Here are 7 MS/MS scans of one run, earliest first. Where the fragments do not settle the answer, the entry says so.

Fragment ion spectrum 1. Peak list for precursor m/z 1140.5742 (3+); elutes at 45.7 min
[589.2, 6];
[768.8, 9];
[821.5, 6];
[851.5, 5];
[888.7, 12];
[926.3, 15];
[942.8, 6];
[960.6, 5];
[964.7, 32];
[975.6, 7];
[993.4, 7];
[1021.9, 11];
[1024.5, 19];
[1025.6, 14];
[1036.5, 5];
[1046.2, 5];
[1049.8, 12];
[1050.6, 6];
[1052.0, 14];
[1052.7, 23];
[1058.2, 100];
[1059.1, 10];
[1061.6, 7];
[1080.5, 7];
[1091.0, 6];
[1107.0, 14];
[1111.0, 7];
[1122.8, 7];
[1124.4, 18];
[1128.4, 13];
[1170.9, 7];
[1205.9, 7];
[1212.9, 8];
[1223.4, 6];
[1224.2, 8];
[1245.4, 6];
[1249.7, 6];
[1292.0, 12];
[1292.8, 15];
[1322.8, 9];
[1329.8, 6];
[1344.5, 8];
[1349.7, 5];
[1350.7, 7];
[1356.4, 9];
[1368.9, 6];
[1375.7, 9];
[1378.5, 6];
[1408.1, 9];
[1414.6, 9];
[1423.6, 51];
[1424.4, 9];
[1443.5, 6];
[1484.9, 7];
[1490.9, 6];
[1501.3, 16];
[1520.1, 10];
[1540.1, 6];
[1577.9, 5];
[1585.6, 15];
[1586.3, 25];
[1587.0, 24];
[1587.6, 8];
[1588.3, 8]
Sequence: FVPTKFDSLVAGLDTNKFDVVMNNMSETAAR at M+2 (very likely, 90%)
Modified residues: none
Chemical formula: C150H237N39O48S2
Theoretical neutral mass: 3416.6745 Da
Backbone bonds with an ion: 13 of 30
From protein: Cystine ABC transporter, substrate binding protein (lp_3209, F9UTB5)
Precursor neutral mass: 3418.701 Da (M+2 peak)
Residues whose order the peaks leave open: P3-K5, S8-A11, G12-L13, T15-D19, N23-A29, A30-R31
Interpreted peaks:
[589.2, 6] ?;
[768.8, 9] ?;
[821.5, 6] ?;
[851.5, 5] ?;
[888.7, 12] ?;
[926.3, 15] ?;
[942.8, 6] ?;
[960.6, 5] ?;
[964.7, 32] y17++;
[975.6, 7] ?;
[993.4, 7] y9;
[1021.9, 11] y18++;
[1024.5, 19] ?;
[1025.6, 14] ?;
[1036.5, 5] ?;
[1046.2, 5] ?;
[1049.8, 12] ?;
[1050.6, 6] ?;
[1052.0, 14] ?;
[1052.7, 23] ?;
[1058.2, 100] y29+++ or b29+++;
[1059.1, 10] ?;
[1061.6, 7] ?;
[1080.5, 7] ?;
[1091.0, 6] y30+++;
[1107.0, 14] y20++;
[1111.0, 7] ?;
[1122.8, 7] ?;
[1124.4, 18] y10;
[1128.4, 13] ?;
[1170.9, 7] ?;
[1205.9, 7] ?;
[1212.9, 8] b22++;
[1223.4, 6] y11;
[1224.2, 8] ?;
[1245.4, 6] ?;
[1249.7, 6] ?;
[1292.0, 12] y24++;
[1292.8, 15] ?;
[1322.8, 9] y12;
[1329.8, 6] ?;
[1344.5, 8] ?;
[1349.7, 5] y25++;
[1350.7, 7] ?;
[1356.4, 9] ?;
[1368.9, 6] ?;
[1375.7, 9] b13;
[1378.5, 6] ?;
[1408.1, 9] ?;
[1414.6, 9] ?;
[1423.6, 51] y26++;
[1424.4, 9] ?;
[1443.5, 6] ?;
[1484.9, 7] ?;
[1490.9, 6] b14;
[1501.3, 16] ?;
[1520.1, 10] ?;
[1540.1, 6] ?;
[1577.9, 5] ?;
[1585.6, 15] ?;
[1586.3, 25] y29++;
[1587.0, 24] b29++;
[1587.6, 8] ?;
[1588.3, 8] ?

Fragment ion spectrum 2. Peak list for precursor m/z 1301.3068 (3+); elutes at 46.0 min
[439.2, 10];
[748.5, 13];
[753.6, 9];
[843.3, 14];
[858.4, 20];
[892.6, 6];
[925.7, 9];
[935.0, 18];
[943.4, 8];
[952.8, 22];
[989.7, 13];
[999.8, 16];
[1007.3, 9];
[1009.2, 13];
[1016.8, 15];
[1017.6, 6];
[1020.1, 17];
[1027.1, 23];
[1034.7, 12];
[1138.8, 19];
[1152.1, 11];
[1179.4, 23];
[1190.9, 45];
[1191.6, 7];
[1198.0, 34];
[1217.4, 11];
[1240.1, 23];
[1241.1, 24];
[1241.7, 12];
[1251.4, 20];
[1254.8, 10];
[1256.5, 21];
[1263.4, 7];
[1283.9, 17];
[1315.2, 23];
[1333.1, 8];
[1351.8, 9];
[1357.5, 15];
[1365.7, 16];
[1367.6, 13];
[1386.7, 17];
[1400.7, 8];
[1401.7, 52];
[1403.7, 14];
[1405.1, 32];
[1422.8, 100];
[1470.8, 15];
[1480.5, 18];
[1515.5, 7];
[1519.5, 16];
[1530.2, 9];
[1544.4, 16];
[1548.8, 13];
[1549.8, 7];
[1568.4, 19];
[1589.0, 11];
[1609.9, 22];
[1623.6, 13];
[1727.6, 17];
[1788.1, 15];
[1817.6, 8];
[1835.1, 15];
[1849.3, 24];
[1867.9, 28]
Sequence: YSGDAANYTINYSVGQ(+0.98)QAQPFNAAAVVDETAYATVTK at M+2 (long shot, 20%) / YSGDAANYTINYSVGQQ(+0.98)AQPFNAAAVVDETAYATVTK at M+2 (long shot, 20%) / YSGDAANYTIN(+0.98)YSVGQQAQPFNAAAVVDETAYATVTK at M+2 (long shot, 15%) / YSGDAANYTINYSVGQQAQPFN(+0.98)AAAVVDETAYATVTK at M+2 (long shot, 15%) / other (long shot, 30%)
Precursor neutral mass: 3900.899 Da (M+2 peak)
Interpreted peaks for the leading candidate:
[439.2, 10] ?;
[748.5, 13] ?;
[753.6, 9] y7;
[843.3, 14] ?;
[858.4, 20] ?;
[892.6, 6] ?;
[925.7, 9] ?;
[935.0, 18] y18++;
[943.4, 8] b9;
[952.8, 22] b18++;
[989.7, 13] y19-H2O++;
[999.8, 16] ?;
[1007.3, 9] ?;
[1009.2, 13] ?;
[1016.8, 15] b19++;
[1017.6, 6] ?;
[1020.1, 17] ?;
[1027.1, 23] ?;
[1034.7, 12] ?;
[1138.8, 19] ?;
[1152.1, 11] ?;
[1179.4, 23] ?;
[1190.9, 45] y23++;
[1191.6, 7] ?;
[1198.0, 34] y11;
[1217.4, 11] ?;
[1240.1, 23] ?;
[1241.1, 24] y24++;
[1241.7, 12] ?;
[1251.4, 20] ?;
[1254.8, 10] ?;
[1256.5, 21] ?;
[1263.4, 7] ?;
[1283.9, 17] ?;
[1315.2, 23] ?;
[1333.1, 8] ?;
[1351.8, 9] ?;
[1357.5, 15] ?;
[1365.7, 16] y26++;
[1367.6, 13] y13;
[1386.7, 17] ?;
[1400.7, 8] ?;
[1401.7, 52] b27++;
[1403.7, 14] b13-NH3;
[1405.1, 32] ?;
[1422.8, 100] y27++;
[1470.8, 15] ?;
[1480.5, 18] ?;
[1515.5, 7] ?;
[1519.5, 16] b14;
[1530.2, 9] y29++;
[1544.4, 16] ?;
[1548.8, 13] a15;
[1549.8, 7] ?;
[1568.4, 19] ?;
[1589.0, 11] ?;
[1609.9, 22] b31++;
[1623.6, 13] ?;
[1727.6, 17] ?;
[1788.1, 15] y34-H2O++;
[1817.6, 8] ?;
[1835.1, 15] ?;
[1849.3, 24] ?;
[1867.9, 28] y18

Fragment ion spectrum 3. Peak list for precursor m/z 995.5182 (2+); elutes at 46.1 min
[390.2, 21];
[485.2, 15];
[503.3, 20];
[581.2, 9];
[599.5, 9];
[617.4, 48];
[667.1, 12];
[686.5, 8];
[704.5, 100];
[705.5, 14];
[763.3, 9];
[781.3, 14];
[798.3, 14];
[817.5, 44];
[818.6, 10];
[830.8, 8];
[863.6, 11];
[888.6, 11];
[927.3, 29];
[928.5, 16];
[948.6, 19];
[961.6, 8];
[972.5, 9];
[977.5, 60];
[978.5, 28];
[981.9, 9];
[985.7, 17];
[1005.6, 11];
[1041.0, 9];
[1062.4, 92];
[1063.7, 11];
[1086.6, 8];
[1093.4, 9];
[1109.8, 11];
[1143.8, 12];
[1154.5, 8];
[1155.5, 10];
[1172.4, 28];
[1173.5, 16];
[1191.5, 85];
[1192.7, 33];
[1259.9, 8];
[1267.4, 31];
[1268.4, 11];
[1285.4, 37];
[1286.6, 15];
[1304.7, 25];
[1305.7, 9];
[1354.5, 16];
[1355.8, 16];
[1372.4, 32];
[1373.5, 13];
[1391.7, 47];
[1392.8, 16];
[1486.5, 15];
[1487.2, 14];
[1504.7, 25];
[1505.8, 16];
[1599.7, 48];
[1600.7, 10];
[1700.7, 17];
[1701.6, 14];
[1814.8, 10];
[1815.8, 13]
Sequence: NVDGVLSLEGGMLSNLTNR at M+1 (near certain, 99%)
Modified residues: none
Chemical formula: C82H141N25O30S
Theoretical neutral mass: 1987.9997 Da
Backbone bonds with an ion: 16 of 18
From protein: Stress response regulator gls24 homolog (asp1, F9UMC8)
Precursor neutral mass: 1989.022 Da (M+1 peak)
Residues whose order the peaks leave open: N1-V2, G4-V5
Interpreted peaks:
[390.2, 21] y3;
[485.2, 15] b5;
[503.3, 20] y4;
[581.2, 9] b6-NH3;
[599.5, 9] ?;
[617.4, 48] y5;
[667.1, 12] b7-H2O;
[686.5, 8] ?;
[704.5, 100] y6;
[705.5, 14] y6 13C;
[763.3, 9] ?;
[781.3, 14] b8-NH3;
[798.3, 14] b8;
[817.5, 44] y7;
[818.6, 10] y7 13C;
[830.8, 8] y16++;
[863.6, 11] ?;
[888.6, 11] y17++;
[927.3, 29] b9;
[928.5, 16] ?;
[948.6, 19] y8;
[961.6, 8] ?;
[972.5, 9] ?;
[977.5, 60] ?;
[978.5, 28] ?;
[981.9, 9] ?;
[985.7, 17] ?;
[1005.6, 11] y9;
[1041.0, 9] ?;
[1062.4, 92] y10;
[1063.7, 11] ?;
[1086.6, 8] ?;
[1093.4, 9] ?;
[1109.8, 11] ?;
[1143.8, 12] ?;
[1154.5, 8] b12-H2O;
[1155.5, 10] b12-NH3;
[1172.4, 28] b12;
[1173.5, 16] b12 13C;
[1191.5, 85] y11;
[1192.7, 33] y11 13C;
[1259.9, 8] ?;
[1267.4, 31] ?;
[1268.4, 11] ?;
[1285.4, 37] b13;
[1286.6, 15] ?;
[1304.7, 25] y12;
[1305.7, 9] y12 13C;
[1354.5, 16] b14-H2O;
[1355.8, 16] ?;
[1372.4, 32] b14;
[1373.5, 13] b14 13C;
[1391.7, 47] y13;
[1392.8, 16] y13 13C;
[1486.5, 15] b15;
[1487.2, 14] ?;
[1504.7, 25] y14;
[1505.8, 16] y14 13C;
[1599.7, 48] b16;
[1600.7, 10] b16 13C;
[1700.7, 17] b17;
[1701.6, 14] b17 13C;
[1814.8, 10] b18;
[1815.8, 13] b18 13C

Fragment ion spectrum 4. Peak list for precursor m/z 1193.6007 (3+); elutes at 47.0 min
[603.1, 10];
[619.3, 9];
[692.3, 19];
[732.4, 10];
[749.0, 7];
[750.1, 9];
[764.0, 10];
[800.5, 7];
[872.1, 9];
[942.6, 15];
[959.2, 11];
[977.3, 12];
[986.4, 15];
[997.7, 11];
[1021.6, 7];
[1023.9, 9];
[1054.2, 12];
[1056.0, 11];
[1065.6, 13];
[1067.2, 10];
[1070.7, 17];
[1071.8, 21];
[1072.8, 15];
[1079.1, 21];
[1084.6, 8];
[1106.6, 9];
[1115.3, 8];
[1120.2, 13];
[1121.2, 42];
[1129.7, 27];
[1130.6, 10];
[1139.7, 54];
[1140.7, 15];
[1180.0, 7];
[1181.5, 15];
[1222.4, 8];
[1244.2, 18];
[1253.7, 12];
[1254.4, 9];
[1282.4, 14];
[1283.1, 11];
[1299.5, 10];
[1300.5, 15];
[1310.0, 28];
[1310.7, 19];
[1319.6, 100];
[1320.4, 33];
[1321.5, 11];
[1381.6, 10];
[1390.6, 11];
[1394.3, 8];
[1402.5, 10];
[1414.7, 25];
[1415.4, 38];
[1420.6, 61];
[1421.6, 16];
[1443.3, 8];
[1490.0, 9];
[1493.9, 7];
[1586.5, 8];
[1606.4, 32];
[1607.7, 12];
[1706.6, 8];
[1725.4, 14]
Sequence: QYDKDVPLINLPQMSEVWTPAQTMVTNDASGK at M+2 (likely, 75%) / QYDKDVPLIN(+0.98)LPQMSEVWTPAQTMVTNDASGK at M+1 (long shot, 10%) / other (long shot, 15%)
From protein: Maltodextrin-binding protein (mdxE, F9USY7)
Precursor neutral mass: 3577.780 Da (M+2 peak)
Interpreted peaks for the leading candidate:
[603.1, 10] ?;
[619.3, 9] ?;
[692.3, 19] y7;
[732.4, 10] b6-NH3;
[749.0, 7] ?;
[750.1, 9] ?;
[764.0, 10] ?;
[800.5, 7] ?;
[872.1, 9] b15++;
[942.6, 15] ?;
[959.2, 11] ?;
[977.3, 12] ?;
[986.4, 15] ?;
[997.7, 11] ?;
[1021.6, 7] ?;
[1023.9, 9] ?;
[1054.2, 12] ?;
[1056.0, 11] ?;
[1065.6, 13] ?;
[1067.2, 10] ?;
[1070.7, 17] ?;
[1071.8, 21] ?;
[1072.8, 15] ?;
[1079.1, 21] b18++;
[1084.6, 8] ?;
[1106.6, 9] ?;
[1115.3, 8] ?;
[1120.2, 13] ?;
[1121.2, 42] ?;
[1129.7, 27] b19++;
[1130.6, 10] ?;
[1139.7, 54] y21++;
[1140.7, 15] ?;
[1180.0, 7] ?;
[1181.5, 15] ?;
[1222.4, 8] y12;
[1244.2, 18] y23-H2O++;
[1253.7, 12] ?;
[1254.4, 9] ?;
[1282.4, 14] ?;
[1283.1, 11] ?;
[1299.5, 10] b11;
[1300.5, 15] ?;
[1310.0, 28] ?;
[1310.7, 19] ?;
[1319.6, 100] y13;
[1320.4, 33] y13 13C;
[1321.5, 11] ?;
[1381.6, 10] ?;
[1390.6, 11] ?;
[1394.3, 8] ?;
[1402.5, 10] ?;
[1414.7, 25] y26++;
[1415.4, 38] ?;
[1420.6, 61] y14;
[1421.6, 16] y14 13C;
[1443.3, 8] b25++;
[1490.0, 9] ?;
[1493.9, 7] b26++;
[1586.5, 8] ?;
[1606.4, 32] ?;
[1607.7, 12] ?;
[1706.6, 8] ?;
[1725.4, 14] ?

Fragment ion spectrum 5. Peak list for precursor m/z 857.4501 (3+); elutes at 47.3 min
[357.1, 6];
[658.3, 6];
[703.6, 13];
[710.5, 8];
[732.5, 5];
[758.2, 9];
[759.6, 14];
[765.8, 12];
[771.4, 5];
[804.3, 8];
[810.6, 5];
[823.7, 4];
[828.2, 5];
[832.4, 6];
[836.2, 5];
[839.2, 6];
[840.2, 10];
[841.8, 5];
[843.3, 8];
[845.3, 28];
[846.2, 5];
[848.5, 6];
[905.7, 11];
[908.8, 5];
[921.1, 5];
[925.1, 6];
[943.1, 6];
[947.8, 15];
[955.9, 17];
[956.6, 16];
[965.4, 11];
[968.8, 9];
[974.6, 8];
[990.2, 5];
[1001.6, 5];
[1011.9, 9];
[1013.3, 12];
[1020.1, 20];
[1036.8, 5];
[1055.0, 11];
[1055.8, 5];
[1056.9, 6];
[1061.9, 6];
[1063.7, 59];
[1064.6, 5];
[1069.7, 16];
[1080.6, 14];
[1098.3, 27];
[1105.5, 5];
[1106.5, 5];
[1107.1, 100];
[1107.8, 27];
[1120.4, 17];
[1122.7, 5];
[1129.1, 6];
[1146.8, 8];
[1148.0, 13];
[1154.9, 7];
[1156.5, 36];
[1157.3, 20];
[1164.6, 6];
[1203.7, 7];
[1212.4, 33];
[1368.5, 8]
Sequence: GTVVSSQTFQEGDKDFNAILTALK at M+1 (near certain, 99%)
Modified residues: none
Chemical formula: C113H181N29O39
Theoretical neutral mass: 2568.3071 Da
Backbone bonds with an ion: 15 of 23
From protein: Branched-chain amino acid ABC transporter,substrate binding protein (livA, F9USB7)
Precursor neutral mass: 2569.328 Da (M+1 peak)
Residues whose order the peaks leave open: G1-V3, F9-E11, G12-K14, D15-F16, A22-L23
Interpreted peaks:
[357.1, 6] b4;
[658.3, 6] y6;
[703.6, 13] y13++;
[710.5, 8] ?;
[732.5, 5] ?;
[758.2, 9] ?;
[759.6, 14] ?;
[765.8, 12] ?;
[771.4, 5] ?;
[804.3, 8] ?;
[810.6, 5] ?;
[823.7, 4] ?;
[828.2, 5] ?;
[832.4, 6] ?;
[836.2, 5] ?;
[839.2, 6] ?;
[840.2, 10] ?;
[841.8, 5] ?;
[843.3, 8] y8;
[845.3, 28] ?;
[846.2, 5] ?;
[848.5, 6] ?;
[905.7, 11] y16++;
[908.8, 5] ?;
[921.1, 5] b17++;
[925.1, 6] ?;
[943.1, 6] ?;
[947.8, 15] ?;
[955.9, 17] y17++;
[956.6, 16] ?;
[965.4, 11] ?;
[968.8, 9] ?;
[974.6, 8] ?;
[990.2, 5] ?;
[1001.6, 5] ?;
[1011.9, 9] ?;
[1013.3, 12] b19++;
[1020.1, 20] y18++;
[1036.8, 5] ?;
[1055.0, 11] y19-NH3++ or y19-H2O++;
[1055.8, 5] ?;
[1056.9, 6] ?;
[1061.9, 6] ?;
[1063.7, 59] y19++;
[1064.6, 5] ?;
[1069.7, 16] b20++;
[1080.6, 14] ?;
[1098.3, 27] ?;
[1105.5, 5] y10;
[1106.5, 5] y10 13C;
[1107.1, 100] y20++;
[1107.8, 27] ?;
[1120.4, 17] b21++;
[1122.7, 5] ?;
[1129.1, 6] ?;
[1146.8, 8] ?;
[1148.0, 13] ?;
[1154.9, 7] ?;
[1156.5, 36] y21++;
[1157.3, 20] ?;
[1164.6, 6] b11;
[1203.7, 7] ?;
[1212.4, 33] b23++;
[1368.5, 8] ?

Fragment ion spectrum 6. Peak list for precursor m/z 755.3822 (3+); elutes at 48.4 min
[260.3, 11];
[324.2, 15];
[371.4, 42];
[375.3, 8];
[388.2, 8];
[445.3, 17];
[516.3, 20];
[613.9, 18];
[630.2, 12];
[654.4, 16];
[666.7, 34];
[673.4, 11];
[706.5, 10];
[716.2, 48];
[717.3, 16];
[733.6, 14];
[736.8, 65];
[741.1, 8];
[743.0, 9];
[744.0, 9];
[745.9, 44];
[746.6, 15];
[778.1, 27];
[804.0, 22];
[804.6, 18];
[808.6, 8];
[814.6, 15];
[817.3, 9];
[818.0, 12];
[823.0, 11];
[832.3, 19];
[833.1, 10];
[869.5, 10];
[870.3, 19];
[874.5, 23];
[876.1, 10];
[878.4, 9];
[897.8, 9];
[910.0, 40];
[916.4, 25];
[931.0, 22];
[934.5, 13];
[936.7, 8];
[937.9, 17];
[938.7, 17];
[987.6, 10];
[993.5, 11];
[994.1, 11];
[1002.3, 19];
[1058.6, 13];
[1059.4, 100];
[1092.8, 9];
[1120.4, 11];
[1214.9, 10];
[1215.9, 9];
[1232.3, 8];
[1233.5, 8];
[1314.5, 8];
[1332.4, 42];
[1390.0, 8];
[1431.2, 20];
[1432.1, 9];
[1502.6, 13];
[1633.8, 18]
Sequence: SGETEDTTIADLVVAMNAGQIK at M+1 (near certain, 99%)
Modified residues: none
Chemical formula: C94H159N25O37S
Theoretical neutral mass: 2262.1049 Da
Backbone bonds with an ion: 13 of 21
From protein: Enolase 1 (eno1, Q88YH3)
Precursor neutral mass: 2263.125 Da (M+1 peak)
Residues whose order the peaks leave open: S1-T4, E5-D6, T7-I9, A10-D11, L12-V13
Interpreted peaks:
[260.3, 11] y2;
[324.2, 15] ?;
[371.4, 42] ?;
[375.3, 8] b4;
[388.2, 8] y3;
[445.3, 17] y4;
[516.3, 20] y5;
[613.9, 18] ?;
[630.2, 12] y6 or y12++;
[654.4, 16] ?;
[666.7, 34] b13++;
[673.4, 11] ?;
[706.5, 10] ?;
[716.2, 48] b14++;
[717.3, 16] ?;
[733.6, 14] ?;
[736.8, 65] ?;
[741.1, 8] ?;
[743.0, 9] b15-H2O++;
[744.0, 9] ?;
[745.9, 44] ?;
[746.6, 15] ?;
[778.1, 27] ?;
[804.0, 22] ?;
[804.6, 18] ?;
[808.6, 8] b16-H2O++;
[814.6, 15] ?;
[817.3, 9] b16++;
[818.0, 12] ?;
[823.0, 11] y16++;
[832.3, 19] y8;
[833.1, 10] ?;
[869.5, 10] ?;
[870.3, 19] ?;
[874.5, 23] b17++;
[876.1, 10] ?;
[878.4, 9] ?;
[897.8, 9] ?;
[910.0, 40] b18++;
[916.4, 25] b9-H2O;
[931.0, 22] ?;
[934.5, 13] b9;
[936.7, 8] ?;
[937.9, 17] ?;
[938.7, 17] ?;
[987.6, 10] ?;
[993.5, 11] b20-H2O++;
[994.1, 11] ?;
[1002.3, 19] b20++;
[1058.6, 13] ?;
[1059.4, 100] b21++;
[1092.8, 9] ?;
[1120.4, 11] b11;
[1214.9, 10] ?;
[1215.9, 9] ?;
[1232.3, 8] ?;
[1233.5, 8] ?;
[1314.5, 8] b13-H2O;
[1332.4, 42] b13;
[1390.0, 8] ?;
[1431.2, 20] ?;
[1432.1, 9] ?;
[1502.6, 13] b15;
[1633.8, 18] b16

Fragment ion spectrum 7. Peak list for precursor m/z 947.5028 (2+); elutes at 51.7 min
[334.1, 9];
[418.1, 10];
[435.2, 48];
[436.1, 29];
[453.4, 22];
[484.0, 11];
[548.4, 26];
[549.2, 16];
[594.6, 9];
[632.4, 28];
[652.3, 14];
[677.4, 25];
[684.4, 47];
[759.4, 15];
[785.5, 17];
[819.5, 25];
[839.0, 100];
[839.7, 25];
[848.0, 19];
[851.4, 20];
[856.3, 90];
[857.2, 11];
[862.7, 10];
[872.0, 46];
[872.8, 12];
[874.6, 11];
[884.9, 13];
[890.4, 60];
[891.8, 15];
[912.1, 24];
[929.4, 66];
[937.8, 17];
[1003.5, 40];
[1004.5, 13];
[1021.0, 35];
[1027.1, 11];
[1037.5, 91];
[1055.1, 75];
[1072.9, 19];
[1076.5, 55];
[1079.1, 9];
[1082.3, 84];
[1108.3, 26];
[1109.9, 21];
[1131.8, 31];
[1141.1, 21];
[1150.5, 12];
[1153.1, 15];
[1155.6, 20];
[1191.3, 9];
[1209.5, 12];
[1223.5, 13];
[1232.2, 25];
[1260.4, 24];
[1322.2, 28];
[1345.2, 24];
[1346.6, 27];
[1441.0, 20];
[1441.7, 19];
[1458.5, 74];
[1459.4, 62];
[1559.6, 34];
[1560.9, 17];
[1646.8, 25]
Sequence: VVPGMSLTAFQTLLTSNN at M+1 (near certain, 99%)
Modified residues: none
Chemical formula: C83H137N21O27S
Theoretical neutral mass: 1891.9713 Da
Backbone bonds with an ion: 10 of 17
From protein: Prophage P2a protein 59 extracellular polysaccharide deacetylase, lipid-anchored (lp_2397, F9UQT8)
Precursor neutral mass: 1892.991 Da (M+1 peak)
Residues whose order the peaks leave open: V1-M5, S6-L7, T12-L13
Interpreted peaks:
[334.1, 9] y3;
[418.1, 10] y4-NH3;
[435.2, 48] y4;
[436.1, 29] ?;
[453.4, 22] ?;
[484.0, 11] b5;
[548.4, 26] y5;
[549.2, 16] ?;
[594.6, 9] ?;
[632.4, 28] ?;
[652.3, 14] ?;
[677.4, 25] ?;
[684.4, 47] b7;
[759.4, 15] ?;
[785.5, 17] b8;
[819.5, 25] ?;
[839.0, 100] ?;
[839.7, 25] ?;
[848.0, 19] ?;
[851.4, 20] ?;
[856.3, 90] b9;
[857.2, 11] b9 13C;
[862.7, 10] ?;
[872.0, 46] ?;
[872.8, 12] ?;
[874.6, 11] ?;
[884.9, 13] ?;
[890.4, 60] y8;
[891.8, 15] ?;
[912.1, 24] ?;
[929.4, 66] ?;
[937.8, 17] precursor-H2O++;
[1003.5, 40] b10;
[1004.5, 13] b10 13C;
[1021.0, 35] ?;
[1027.1, 11] ?;
[1037.5, 91] y9;
[1055.1, 75] ?;
[1072.9, 19] ?;
[1076.5, 55] ?;
[1079.1, 9] ?;
[1082.3, 84] ?;
[1108.3, 26] y10;
[1109.9, 21] ?;
[1131.8, 31] b11;
[1141.1, 21] ?;
[1150.5, 12] ?;
[1153.1, 15] ?;
[1155.6, 20] ?;
[1191.3, 9] ?;
[1209.5, 12] y11;
[1223.5, 13] ?;
[1232.2, 25] ?;
[1260.4, 24] ?;
[1322.2, 28] ?;
[1345.2, 24] ?;
[1346.6, 27] ?;
[1441.0, 20] ?;
[1441.7, 19] b14-NH3;
[1458.5, 74] ?;
[1459.4, 62] ?;
[1559.6, 34] b15;
[1560.9, 17] ?;
[1646.8, 25] b16

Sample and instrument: The origin of the sample is Lactiplantibacillus plantarum WCFS1. Lactobacillus plantarum WCFS1 wild type and its lgt (prolipoprotein diacylglyceryl transferase) deletion mutant were compared by proteomics of culture supernatant proteins. The aim was to see how loss of lipoprotein acylation changes the secreted proteins, including release of lipoproteins. Sample details: strain: WCFS1; material: culture supernatant proteins; medium: chemically defined medium; extract: TCA precipitation, SDS-PAGE gel slices; genotype: lgt deletion mutant; fraction: gel slice 5. The proteins were cleaved with trypsin. Fragment spectra were generated by CID and measured on LTQ Orbitrap. MS2 resolution: low (0.5 m/z tolerance).